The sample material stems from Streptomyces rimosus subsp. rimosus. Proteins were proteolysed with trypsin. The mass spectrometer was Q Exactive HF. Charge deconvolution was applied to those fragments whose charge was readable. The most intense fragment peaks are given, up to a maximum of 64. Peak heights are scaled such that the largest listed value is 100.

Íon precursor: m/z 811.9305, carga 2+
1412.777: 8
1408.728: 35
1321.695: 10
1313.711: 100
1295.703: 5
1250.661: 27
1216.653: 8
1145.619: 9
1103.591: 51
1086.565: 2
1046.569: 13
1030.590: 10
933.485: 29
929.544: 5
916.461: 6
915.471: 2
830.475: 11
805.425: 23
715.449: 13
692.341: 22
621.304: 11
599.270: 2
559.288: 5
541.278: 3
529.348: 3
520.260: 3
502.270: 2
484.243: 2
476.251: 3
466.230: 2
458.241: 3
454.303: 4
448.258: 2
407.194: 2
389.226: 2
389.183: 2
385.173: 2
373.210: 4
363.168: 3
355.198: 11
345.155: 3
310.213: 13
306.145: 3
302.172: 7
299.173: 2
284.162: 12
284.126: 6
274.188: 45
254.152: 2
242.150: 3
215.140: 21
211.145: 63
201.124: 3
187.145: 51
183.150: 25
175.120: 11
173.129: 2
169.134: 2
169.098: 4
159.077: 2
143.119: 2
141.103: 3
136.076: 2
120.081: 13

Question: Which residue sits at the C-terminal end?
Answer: Arginine (R).

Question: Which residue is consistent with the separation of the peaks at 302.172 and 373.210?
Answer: That is a gap of 71.038, so it matches alanine (A) (residue mass 71.037).

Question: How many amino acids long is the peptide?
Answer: Its length is 15 residues.

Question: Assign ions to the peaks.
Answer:
- 120.081: Imm-F
- 159.077: int. SA
- 173.129: int. IS-CO
- 175.120: y1
- 187.145: a2
- 201.124: int. IS
- 215.140: b2
- 242.150: int. LQ
- 274.188: y2
- 284.162: b3-H2O
- 299.173: int. GLQ
- 302.172: b3
- 306.145: int. SAF
- 355.198: b4-H2O
- 363.168: int. SAFG
- 373.210: b4
- 458.241: y8-H2O++
- 502.270: b5-H2O
- 520.260: y4
- 559.288: b6-H2O
- 621.304: y5
- 692.341: y6
- 805.425: y7
- 915.471: y8-H2O
- 916.461: y8-NH3
- 933.485: y8
- 1046.569: y9
- 1216.653: b12-H2O
- 1250.661: y11
- 1321.695: y12
- 1408.728: y13

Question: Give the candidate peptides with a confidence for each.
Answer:
1. TISAFGLQLATMDVR [confident, 99%]

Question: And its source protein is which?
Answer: Phosphoenolpyruvate carboxylase (ppc, A0ABY3Z4W4), residues 403 to 417.

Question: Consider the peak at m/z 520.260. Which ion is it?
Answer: You are looking at y4 at m/z 520.260, which corresponds to the last 4 residues (MDVR), charge 1+.